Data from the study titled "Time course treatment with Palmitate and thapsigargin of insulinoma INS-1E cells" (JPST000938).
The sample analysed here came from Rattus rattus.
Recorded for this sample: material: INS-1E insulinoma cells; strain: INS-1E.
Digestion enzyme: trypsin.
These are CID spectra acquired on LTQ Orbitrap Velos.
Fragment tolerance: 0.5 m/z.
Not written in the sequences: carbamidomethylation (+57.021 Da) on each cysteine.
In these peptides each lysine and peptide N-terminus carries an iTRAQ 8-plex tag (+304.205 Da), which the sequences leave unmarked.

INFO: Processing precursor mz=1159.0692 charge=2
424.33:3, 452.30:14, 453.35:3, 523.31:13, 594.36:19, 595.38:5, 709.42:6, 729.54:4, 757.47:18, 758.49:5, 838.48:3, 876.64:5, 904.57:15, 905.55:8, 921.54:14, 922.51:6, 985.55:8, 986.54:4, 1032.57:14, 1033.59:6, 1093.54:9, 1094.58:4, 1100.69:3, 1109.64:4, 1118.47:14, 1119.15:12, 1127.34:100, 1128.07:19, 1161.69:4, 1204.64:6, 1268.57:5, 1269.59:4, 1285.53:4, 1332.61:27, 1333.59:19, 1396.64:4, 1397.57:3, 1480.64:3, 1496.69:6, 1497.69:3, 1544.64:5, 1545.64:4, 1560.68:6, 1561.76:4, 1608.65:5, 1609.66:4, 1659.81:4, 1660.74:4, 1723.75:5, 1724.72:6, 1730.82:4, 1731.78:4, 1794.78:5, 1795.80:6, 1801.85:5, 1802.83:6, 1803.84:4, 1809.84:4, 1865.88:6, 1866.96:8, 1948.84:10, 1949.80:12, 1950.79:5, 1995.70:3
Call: FAAYFQQGDM[Oxidation]ESNGK
Posterior probability: 99%
Alternatives: -
Modifications: oxidation on M10
Monoisotopic mass: 2316.1306 Da
Cleavages seen: 10 of 14
Source protein: Glucose-6-phosphate isomerase (Gpi, Q6P6V0)
Observed mass: 2316.124 Da
Order not shown by the fragments: Q7-D9, S12-N13, G14-K15
Interpreted peaks:
* 424.33 = a1
* 452.30 = b1
* 453.35 = b1 iso1
* 523.31 = b2
* 594.36 = b3
* 595.38 = b3 iso1
* 709.42 = y4
* 729.54 = a4
* 757.47 = b4
* 758.49 = b4 iso1
* 838.48 = y5
* 876.64 = a5
* 904.57 = b5
* 905.55 = b5 iso1
* 985.55 = y6
* 986.54 = y6 iso1
* 1032.57 = b6
* 1033.59 = b6 iso1
* 1268.57 = y9-NH3
* 1269.59 = y9-NH3 iso1
* 1285.53 = y9
* 1332.61 = b9
* 1333.59 = b9 iso1
* 1396.64 = y10-NH3
* 1397.57 = y10-NH3 iso1
* 1560.68 = y11
* 1561.76 = y11 iso1
* 1608.65 = b11
* 1609.66 = b11 iso1
* 1723.75 = y12
* 1724.72 = y12 iso1
* 1794.78 = y13
* 1795.80 = y13 iso1
* 1809.84 = b13
* 1865.88 = y14